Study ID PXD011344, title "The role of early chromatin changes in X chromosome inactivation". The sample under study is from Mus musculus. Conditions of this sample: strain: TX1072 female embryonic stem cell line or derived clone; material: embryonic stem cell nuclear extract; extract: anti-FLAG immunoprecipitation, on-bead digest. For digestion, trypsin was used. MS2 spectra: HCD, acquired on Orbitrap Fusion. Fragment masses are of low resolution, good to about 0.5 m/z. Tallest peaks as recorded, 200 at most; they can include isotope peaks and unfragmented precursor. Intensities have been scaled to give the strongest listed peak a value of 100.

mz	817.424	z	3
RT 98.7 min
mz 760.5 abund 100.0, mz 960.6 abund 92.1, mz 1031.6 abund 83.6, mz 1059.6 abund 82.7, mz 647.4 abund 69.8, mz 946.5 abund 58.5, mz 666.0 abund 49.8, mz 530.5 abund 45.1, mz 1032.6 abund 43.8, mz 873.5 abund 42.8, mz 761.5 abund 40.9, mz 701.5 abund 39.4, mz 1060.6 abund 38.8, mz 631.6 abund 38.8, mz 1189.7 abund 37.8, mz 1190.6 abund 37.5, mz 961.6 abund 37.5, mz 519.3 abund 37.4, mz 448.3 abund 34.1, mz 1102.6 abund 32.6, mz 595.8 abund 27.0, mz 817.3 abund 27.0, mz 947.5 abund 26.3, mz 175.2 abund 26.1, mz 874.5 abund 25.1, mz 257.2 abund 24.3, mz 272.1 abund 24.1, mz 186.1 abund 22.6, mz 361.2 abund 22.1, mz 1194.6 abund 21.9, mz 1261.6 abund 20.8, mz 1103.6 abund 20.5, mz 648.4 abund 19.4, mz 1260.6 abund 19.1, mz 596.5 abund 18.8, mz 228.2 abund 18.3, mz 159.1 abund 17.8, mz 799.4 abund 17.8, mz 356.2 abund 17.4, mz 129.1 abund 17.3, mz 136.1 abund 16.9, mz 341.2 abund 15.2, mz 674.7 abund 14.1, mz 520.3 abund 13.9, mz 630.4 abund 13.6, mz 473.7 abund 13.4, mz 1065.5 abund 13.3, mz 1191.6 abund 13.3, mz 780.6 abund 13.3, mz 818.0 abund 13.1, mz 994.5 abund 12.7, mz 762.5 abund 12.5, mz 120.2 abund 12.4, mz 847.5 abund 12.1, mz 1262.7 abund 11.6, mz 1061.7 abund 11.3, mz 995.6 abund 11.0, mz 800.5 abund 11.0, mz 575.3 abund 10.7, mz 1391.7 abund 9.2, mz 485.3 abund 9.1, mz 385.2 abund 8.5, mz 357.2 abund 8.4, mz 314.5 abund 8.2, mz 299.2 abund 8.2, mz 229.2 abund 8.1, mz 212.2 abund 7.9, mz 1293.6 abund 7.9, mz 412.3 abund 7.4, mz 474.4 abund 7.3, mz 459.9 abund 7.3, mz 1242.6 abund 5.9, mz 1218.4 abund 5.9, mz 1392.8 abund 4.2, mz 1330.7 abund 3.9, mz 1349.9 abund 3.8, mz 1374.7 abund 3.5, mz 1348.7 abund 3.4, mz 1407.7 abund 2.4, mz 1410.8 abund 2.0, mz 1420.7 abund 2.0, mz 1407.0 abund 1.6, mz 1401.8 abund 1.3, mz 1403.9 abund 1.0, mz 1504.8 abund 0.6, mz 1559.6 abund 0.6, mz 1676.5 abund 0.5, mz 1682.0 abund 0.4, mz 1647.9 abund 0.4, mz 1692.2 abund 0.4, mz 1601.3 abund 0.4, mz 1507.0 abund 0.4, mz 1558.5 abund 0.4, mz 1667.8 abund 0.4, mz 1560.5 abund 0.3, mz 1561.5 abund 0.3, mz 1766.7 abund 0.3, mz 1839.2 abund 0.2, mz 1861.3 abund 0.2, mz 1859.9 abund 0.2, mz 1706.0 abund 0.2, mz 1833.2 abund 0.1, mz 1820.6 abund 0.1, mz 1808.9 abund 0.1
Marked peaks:
immonium F	120.2
b3²⁺	129.1
immonium W	159.1
y1	175.2
b2	186.1
b3	257.2
b4	356.2
y2	361.2
y3	448.3
b9²⁺	473.7
b5	485.3
y4	519.3
y4 iso1	520.3
b10²⁺	530.5
b11²⁺ or y11²⁺	595.8
b12²⁺	631.6
y5	647.4
y5 iso1	648.4
b13-H2O²⁺	666.0
b13²⁺	674.7
b14-H2O²⁺	701.5
y6	760.5
y6 iso1	761.5
b16-H2O²⁺	780.6
b8	799.4
b8 iso1	800.5
y7	873.5
y7 iso1	874.5
b9	946.5
b9 iso1	947.5
y8	960.6
y8 iso1	961.6
y9	1031.6
y9 iso1	1032.6
b10	1059.6
b10 iso1	1060.6
y10	1102.6
y10 iso1	1103.6
y11	1189.7
y12-H2O	1242.6
y12	1260.6
b12	1261.6
b12 iso1	1262.7
b13-H2O	1330.7
b13	1348.7
y13-NH3	1374.7
y13	1391.7
y13 iso1	1392.8
y14	1504.8
Proposed peptide: NAAVEKDAFIMASAASLLQASWR - 0.99
Chemical formula: C108H172N30O33S
Monoisotopic mass: 2449.2424 Da
Protein: Unconventional myosin-IXa (Myo9a, Q8C170)
Protein positions: 1065-1087
Protein's organism: Mus musculus
Residues whose order the peaks leave open: N1-A2, K6-A8